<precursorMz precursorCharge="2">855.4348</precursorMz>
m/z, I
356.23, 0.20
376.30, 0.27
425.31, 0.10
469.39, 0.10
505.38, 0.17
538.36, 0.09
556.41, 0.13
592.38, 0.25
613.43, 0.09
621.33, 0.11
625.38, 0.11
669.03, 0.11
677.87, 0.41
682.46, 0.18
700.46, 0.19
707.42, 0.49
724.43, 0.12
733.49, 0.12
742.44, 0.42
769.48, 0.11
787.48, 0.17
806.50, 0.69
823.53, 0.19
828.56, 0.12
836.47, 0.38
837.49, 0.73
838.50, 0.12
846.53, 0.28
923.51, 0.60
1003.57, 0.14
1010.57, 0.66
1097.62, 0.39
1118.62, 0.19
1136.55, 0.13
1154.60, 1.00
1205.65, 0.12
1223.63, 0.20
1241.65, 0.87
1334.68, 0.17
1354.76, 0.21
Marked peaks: y1+ +K(tmt) = 376.30 | y2+ +E = 505.38 | y3+ +S = 592.38 | y4+ +D = 707.42 | y5+ +E = 836.47 | y6+ +S = 923.51 | y7+ +S = 1010.57 | y8+ +S = 1097.62 | y9+ +G = 1154.60 | y10+ +S = 1241.65 | y10++ = 621.33 | y11+ +L = 1354.76 | y11++ = 677.87 | y12++ +E = 742.44 | b3+ +ILE = 356.23 | b4+ +L = 469.39 | b5+ +S = 556.41 | b6+ +G = 613.43 | b7+ +S = 700.46 | b8+ +S = 787.48 | b10+ +SE = 1003.57 | b11+ +D = 1118.62 | b12+ +S = 1205.65 | b13+ +E = 1334.68 | y9-H2O+ = 1136.55 | y10-H2O+ = 1223.63 | y11-H2O++ = 669.03 | y12-H2O++ = 733.49 | b5-H2O+ = 538.36 | b7-H2O+ = 682.46 | b8-H2O+ = 769.48
Peptide candidates:
1) ILELSGSSSEDSEK(tmt) [99%]
Modifications: a TMT 6/10/11-plex tag on K14
Calculated mass: 1708.8570 Da
Precursor mass error: -1.1 ppm
Share of listed intensity explained: 78%
Species: Homo sapiens
Observed mass: 1708.855 Da

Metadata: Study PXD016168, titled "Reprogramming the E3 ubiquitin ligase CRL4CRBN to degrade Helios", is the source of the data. Source species: Homo sapiens. Sample details: run type: fraction series; strain: Jurkat; material: cells; health: T-cell acute lymphoblastic leukemia cell line; time: 4 hours; tmt channels: vehicle (DMSO) x3, ALV1 1 µM, ALV2 1 µM; fraction: 16. Cleavage enzyme: trypsin. The instrument in this experiment was Orbitrap Fusion Lumos; ions were fragmented by CID. Fragment m/z values are accurate only to about 0.5.